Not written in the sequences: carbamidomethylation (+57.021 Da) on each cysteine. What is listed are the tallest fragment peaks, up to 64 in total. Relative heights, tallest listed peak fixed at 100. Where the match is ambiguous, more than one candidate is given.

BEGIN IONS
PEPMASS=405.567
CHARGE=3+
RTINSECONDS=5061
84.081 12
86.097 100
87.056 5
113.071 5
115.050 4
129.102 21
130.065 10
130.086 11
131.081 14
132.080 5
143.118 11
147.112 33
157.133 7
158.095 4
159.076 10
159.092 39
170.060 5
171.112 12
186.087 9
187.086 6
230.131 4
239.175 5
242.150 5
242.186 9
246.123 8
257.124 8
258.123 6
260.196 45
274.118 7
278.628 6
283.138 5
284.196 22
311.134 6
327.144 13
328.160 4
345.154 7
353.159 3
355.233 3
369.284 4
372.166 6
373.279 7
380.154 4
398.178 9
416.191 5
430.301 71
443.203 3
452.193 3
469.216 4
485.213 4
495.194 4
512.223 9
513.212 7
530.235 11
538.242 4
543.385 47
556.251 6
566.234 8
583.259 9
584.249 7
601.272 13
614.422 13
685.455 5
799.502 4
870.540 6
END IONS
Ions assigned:
mz,ion
147.112,y1 +K
260.196,y2 +L
373.279,y3 +I
430.301,y4 +G
543.385,y5 +I
614.422,y6 +A
685.455,y7 +A
799.502,y8 +N
870.540,y9 +A
159.076,b2 +AS
345.154,b3 +W
416.191,b4 +A
530.235,b5 +N
601.272,b6 +A
129.102,y1-H2O
130.086,y1-NH3
242.186,y2-H2O
327.144,b3-H2O
398.178,b4-H2O
512.223,b5-H2O
513.212,b5-NH3
583.259,b6-H2O
584.249,b6-NH3
131.081,a2
143.118,int IG-CO
171.112,int IG
186.087,int AN
242.150,int AIG
246.123,int SW-CO
257.124,int ANA
258.123,int WA
274.118,int SW
284.196,int IGI
328.160,int ANAA
355.233,int AIGI
372.166,int WAN
443.203,int WANA
84.081,imm K-NH3
86.097,imm L/I
87.056,imm N
159.092,imm W
Peptide matches:
- ASWANAAIGILK, 99%
Mods: none; Formula: C56H91N15O15; Calculated mass: 1213.6819 Da; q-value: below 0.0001; Source protein: Levansucrase (ftf, P11701); Protein positions: 460-471; Order not fixed by the main ion series: A1-S2

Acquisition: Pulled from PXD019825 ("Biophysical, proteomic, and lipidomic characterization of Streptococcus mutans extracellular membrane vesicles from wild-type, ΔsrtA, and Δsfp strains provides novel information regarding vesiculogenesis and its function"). Organism: Streptococcus mutans serotype C. Recorded for this sample: material: cytoplasmic membrane; medium: Terleckyj defined medium; genotype: srtA deletion. Protein digestion was performed with trypsin. MS instrument: Q Exactive HF.